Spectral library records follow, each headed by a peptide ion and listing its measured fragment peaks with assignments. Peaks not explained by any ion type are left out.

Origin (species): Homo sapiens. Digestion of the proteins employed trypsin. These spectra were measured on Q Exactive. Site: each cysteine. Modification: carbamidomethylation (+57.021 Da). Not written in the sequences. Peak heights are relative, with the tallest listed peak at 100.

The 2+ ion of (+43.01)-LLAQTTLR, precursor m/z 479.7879
689.392,100 = y6
157.096,50 = b1
129.102,46 = a1
618.356,44 = y5
802.478,44 = y7
270.181,26 = b2
490.298,24 = y4
175.118,18 = y1
389.249,8 = y3
341.218,4 = b3
185.128,3 = internal LA
288.204,2 = y2
Confidence: 90%

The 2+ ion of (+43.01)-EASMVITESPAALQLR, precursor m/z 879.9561
313.114,100 = b3-H2O
1085.592,84 = y10
1198.676,82 = y11
444.154,80 = b4-H2O
855.502,76 = y8
768.472,68 = y7
462.165,58 = b4
561.233,45 = b5
331.124,37 = b3
984.545,35 = y9
1297.748,24 = y12
173.056,17 = b1
244.092,17 = b2
175.119,12 = y1
416.258,10 = y3
529.345,9 = y4
288.202,7 = y2
303.129,6 = a3
966.530,3 = y9-H2O
327.166,2 = internal SPAA
219.078,2 = internal SM
240.134,2 = internal PAA
169.097,1 = internal PA
Confidence: 90%

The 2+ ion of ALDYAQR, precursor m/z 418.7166
652.304,100 = y5
157.133,76 = a2
537.278,64 = y4
185.129,18 = b2
374.215,18 = y3
175.119,17 = y1
251.103,9 = internal DY-CO
279.097,7 = internal DY
300.155,7 = b3
303.176,6 = y2
350.134,6 = internal DYA
136.075,6 = immonium Y
286.150,5 = y2-NH3
158.092,5 = y1-NH3
229.118,3 = internal LD
357.188,3 = y3-NH3
201.124,2 = internal LD-CO
Confidence: 99%